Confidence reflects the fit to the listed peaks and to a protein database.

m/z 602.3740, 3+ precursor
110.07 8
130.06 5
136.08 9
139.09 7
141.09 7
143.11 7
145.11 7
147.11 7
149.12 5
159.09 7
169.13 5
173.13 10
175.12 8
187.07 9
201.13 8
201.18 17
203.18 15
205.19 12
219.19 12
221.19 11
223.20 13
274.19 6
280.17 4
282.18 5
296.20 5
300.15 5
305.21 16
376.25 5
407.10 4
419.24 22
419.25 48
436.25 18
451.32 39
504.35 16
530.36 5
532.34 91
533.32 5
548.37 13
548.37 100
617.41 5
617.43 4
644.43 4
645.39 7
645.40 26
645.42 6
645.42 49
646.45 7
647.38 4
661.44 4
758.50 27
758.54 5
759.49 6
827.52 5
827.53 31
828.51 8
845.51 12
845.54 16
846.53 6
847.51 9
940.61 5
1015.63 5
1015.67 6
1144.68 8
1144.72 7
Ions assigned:
ion	m/z
y1	451.32
y2	548.37
y3	661.44
y5	847.51
b1	419.25
b2	532.34
b3	645.42
b4	758.50
b5	845.54
b7	1015.63
b8	1144.68
y2-H2O	530.36
y3-NH3	644.43
b5-H2O	827.53
b5-NH3	828.51
b6-H2O	940.61
a2	504.35
a3	617.43
GE internal	187.07
IGE internal	300.15
cleaved tag	305.21
Call: [iTRAQ8plex]-NILLSIGELPK[iTRAQ8plex] (confidence 90%)
Residues whose order the peaks leave open: none

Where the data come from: The sample was obtained from Felis catus. Conditions of this sample: time: 7 days post-infection. The digesting enzyme was trypsin. Measurements were performed with TripleTOF 5600 as the instrument.